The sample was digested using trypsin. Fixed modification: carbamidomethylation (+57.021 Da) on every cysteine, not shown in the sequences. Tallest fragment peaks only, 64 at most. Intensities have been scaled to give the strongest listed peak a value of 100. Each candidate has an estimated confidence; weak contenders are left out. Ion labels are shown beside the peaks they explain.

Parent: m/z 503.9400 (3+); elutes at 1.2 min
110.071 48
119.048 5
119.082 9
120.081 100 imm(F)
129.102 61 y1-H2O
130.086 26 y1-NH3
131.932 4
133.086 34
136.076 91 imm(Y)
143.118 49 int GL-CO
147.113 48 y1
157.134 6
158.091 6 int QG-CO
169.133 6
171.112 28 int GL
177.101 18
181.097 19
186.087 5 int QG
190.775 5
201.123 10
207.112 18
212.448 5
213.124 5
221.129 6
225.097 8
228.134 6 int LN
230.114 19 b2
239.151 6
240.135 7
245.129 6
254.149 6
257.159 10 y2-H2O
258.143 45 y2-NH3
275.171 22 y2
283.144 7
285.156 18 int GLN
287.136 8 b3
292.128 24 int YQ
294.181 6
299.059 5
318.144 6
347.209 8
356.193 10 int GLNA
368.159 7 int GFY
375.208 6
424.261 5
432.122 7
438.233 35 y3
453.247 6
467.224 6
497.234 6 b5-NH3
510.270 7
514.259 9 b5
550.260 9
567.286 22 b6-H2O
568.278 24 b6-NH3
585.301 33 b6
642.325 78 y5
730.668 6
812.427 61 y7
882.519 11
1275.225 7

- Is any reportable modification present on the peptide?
  None.

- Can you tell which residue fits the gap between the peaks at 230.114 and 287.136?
  The residue mass of glycine (G) is 57.021, which matches the gap of 57.022.

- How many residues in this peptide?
  14 residues in total.

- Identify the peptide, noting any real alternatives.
  TQGLNALGLGFYQK, very strong, 99%

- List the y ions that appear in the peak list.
  y1, y2, y3, y5 and y7.